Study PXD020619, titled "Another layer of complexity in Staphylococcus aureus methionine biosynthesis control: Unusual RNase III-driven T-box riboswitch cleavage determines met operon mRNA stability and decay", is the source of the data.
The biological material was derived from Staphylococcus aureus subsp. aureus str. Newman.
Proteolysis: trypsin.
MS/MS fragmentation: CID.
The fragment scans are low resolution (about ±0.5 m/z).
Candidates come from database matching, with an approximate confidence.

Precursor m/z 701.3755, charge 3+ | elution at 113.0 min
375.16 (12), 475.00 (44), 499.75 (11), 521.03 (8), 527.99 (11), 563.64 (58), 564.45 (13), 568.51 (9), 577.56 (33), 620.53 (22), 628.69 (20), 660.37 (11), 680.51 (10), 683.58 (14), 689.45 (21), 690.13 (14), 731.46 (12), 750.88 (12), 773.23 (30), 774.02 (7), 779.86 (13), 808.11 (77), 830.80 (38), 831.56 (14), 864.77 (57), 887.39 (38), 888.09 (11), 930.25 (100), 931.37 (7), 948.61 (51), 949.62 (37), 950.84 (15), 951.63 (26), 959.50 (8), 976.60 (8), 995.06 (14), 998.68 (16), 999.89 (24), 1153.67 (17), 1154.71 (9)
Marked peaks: 660.37 is y6, 731.46 is y7, 998.68 is y10, 499.75 is y10++, 563.64 is y11++, 750.88 is y14++, 808.11 is y15++, 864.77 is y16++, 930.25 is y17++, 375.16 is b3, 976.60 is b8, 779.86 is b14++, 959.50 is b8-NH3, 620.53 is y12++ or y17+++
ID: NEMINNFIKPGLADLAVSR
ID confidence: very strong
Chemical formula: C92H152N26O28S
Calculated monoisotopic mass: 2101.0990 Da
Share of listed intensity explained: 44%
Neutral mass: 2101.105 Da
Order taken from the database: N1-E2, N6-I8, P10-L12, L15-R19